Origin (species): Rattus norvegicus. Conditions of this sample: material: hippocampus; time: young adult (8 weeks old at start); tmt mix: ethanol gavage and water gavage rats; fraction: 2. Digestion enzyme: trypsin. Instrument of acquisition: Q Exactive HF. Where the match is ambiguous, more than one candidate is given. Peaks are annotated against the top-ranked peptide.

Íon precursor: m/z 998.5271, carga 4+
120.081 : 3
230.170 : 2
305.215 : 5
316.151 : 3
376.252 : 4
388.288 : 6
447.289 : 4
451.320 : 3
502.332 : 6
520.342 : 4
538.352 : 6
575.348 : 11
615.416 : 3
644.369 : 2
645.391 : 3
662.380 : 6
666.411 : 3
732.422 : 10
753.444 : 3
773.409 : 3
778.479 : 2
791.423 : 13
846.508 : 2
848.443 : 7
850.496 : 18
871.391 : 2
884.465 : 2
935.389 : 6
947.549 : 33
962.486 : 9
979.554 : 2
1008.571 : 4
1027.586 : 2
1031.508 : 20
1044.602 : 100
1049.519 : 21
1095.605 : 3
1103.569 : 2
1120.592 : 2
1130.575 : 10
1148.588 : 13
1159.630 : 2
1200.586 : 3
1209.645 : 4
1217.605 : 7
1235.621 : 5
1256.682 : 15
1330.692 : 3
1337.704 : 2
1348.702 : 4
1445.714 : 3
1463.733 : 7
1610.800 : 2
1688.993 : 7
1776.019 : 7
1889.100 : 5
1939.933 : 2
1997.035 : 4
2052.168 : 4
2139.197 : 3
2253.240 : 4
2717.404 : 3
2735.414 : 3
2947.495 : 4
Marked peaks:
451.320,y1 +K[+304.2071]
538.352,y2 +S
666.411,y3 +Q
753.444,y4 +S
850.496,y5 +P
947.549,y6 +P
1044.602,y7 +P
1159.630,y8 +D
1256.682,y9 +P
1688.993,y10 +K[+304.2071]
1776.019,y11 +S
1889.100,y12 +I
2052.168,y13 +Y
2139.197,y14 +S
2253.240,y15 +N
376.252,b1 +[+304.2071]-A
447.289,b2 +A
575.348,b3 +Q
662.380,b4 +S
791.423,b5 +E
848.443,b6 +G
962.486,b7 +N
1049.519,b8 +S
1148.588,b9 +V
1235.621,b10 +S
1348.702,b11 +L
1463.733,b12 +D
1610.800,b13 +F
1939.933,b16 +QNS
2735.414,b20
2947.495,b22 +PD
520.342,y2-H2O
644.369,b4-H2O
773.409,b5-H2O
1031.508,b8-H2O
1130.575,b9-H2O
1217.605,b10-H2O
1330.692,b11-H2O
1445.714,b12-H2O
2717.404,b20-H2O
1120.592,a9
316.151,int(SLD)
645.391,int(K[+304.2071]PD)
732.422,int(SK[+304.2071]PD)
120.081,immonium F
305.215,whole tag
Interpretation: [+304.2071]-AAQSEGNSVSLDFQNSYISK[+304.2071]PDPPPSQSK[+304.2071]
Match confidence: secure
Modified residues: a TMTpro tag on the N-terminus, a TMTpro tag on K20 and a TMTpro tag on K29
Calculated monoisotopic mass: 3990.0792 Da
Matched intensity: 88%
Cleavages seen: 28 of 28
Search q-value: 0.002
Protein match: Tight junction protein ZO-1 (Tjp1, A0A0G2K2P5)
Location: 1451-1479
Species: Rattus norvegicus
Stretches of unproven order: none